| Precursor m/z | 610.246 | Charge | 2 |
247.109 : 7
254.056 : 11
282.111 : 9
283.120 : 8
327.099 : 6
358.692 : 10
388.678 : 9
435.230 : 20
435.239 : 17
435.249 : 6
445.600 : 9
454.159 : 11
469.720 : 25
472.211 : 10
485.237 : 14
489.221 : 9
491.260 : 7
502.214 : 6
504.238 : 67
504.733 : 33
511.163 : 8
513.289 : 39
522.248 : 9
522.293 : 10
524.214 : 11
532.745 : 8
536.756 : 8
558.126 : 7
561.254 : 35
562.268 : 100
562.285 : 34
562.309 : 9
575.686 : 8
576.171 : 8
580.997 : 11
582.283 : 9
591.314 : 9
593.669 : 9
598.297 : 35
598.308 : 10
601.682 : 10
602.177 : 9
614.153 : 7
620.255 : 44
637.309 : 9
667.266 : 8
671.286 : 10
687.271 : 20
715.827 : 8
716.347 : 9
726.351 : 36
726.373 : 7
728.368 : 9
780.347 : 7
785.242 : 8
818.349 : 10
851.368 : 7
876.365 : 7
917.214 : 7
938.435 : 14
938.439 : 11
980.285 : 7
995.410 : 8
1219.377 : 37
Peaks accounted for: y3 at 435.239, y4 at 598.297, y5 at 726.351, y7 at 938.435, y7²⁺ at 469.720, b7 at 785.242, y8-H3PO4²⁺ at 504.238, y9-H3PO4²⁺ at 532.745, b6-H3PO4 at 524.214, b7-H3PO4 at 687.271, a3 at 254.056, parent-H3PO4²⁺ at 561.254
Sequence: GGS(ph)PDQYPYR, probability 99%
PTMs: phosphorylation on S3 | Formula: C50H71N14O20P | Calculated mass: 1218.4707 Da | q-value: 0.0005 | Protein's organism: Homo sapiens | Measured neutral mass: 1218.477 Da

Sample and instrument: The sample derives from Homo sapiens. Proteins were proteolysed with trypsin.